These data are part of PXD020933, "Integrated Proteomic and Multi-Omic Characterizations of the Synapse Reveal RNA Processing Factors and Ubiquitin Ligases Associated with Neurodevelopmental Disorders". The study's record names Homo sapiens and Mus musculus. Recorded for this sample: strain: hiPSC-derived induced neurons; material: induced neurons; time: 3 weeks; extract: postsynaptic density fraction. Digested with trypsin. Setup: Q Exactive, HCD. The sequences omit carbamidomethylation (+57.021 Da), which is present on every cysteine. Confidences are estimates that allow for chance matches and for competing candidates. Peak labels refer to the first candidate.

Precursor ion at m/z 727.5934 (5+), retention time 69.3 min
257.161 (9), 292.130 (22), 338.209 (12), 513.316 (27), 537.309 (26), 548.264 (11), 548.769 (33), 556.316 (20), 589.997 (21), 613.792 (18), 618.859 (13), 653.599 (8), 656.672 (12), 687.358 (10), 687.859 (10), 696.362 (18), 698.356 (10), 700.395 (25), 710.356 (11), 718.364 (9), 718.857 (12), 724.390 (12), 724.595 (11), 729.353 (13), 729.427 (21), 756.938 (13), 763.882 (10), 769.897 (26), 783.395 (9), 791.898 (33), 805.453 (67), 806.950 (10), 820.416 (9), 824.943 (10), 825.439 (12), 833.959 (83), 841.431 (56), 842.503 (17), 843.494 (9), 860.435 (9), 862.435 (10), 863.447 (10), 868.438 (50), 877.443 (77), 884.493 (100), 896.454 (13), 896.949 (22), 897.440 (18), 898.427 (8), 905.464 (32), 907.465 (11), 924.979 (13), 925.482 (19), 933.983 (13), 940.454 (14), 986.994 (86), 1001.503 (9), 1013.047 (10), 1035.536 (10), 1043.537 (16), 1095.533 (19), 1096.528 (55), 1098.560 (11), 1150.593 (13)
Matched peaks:
842.503 → y8
618.859 → y11^2
700.395 → y12^2
756.938 → y13^2
805.453 → y14^2
537.309 → y14^3
833.959 → y15^2
556.316 → y15^3
884.493 → y16^2
589.997 → y16^3
1013.047 → y19^2
696.362 → b12^2
769.897 → b13^2
877.443 → b16^2
933.983 → b17^2
656.672 → b18^3
687.358 → b12-H2O^2
687.859 → b12-NH3^2
868.438 → b16-H2O^2
924.979 → b17-H2O^2
925.482 → b17-NH3^2
Hits:
* KLLEGEETRFSTFAGSITGPLYTHRPPITISSK | fairly high
Modified residues: none
Elemental formula: C164H261N43O50
Calculated monoisotopic mass: 3632.9202 Da
Mass error: +2.9 ppm
Source protein: Neurofilament medium polypeptide (NEFM, P07197)
Protein's organism: Homo sapiens
Observed mass: 3632.931 Da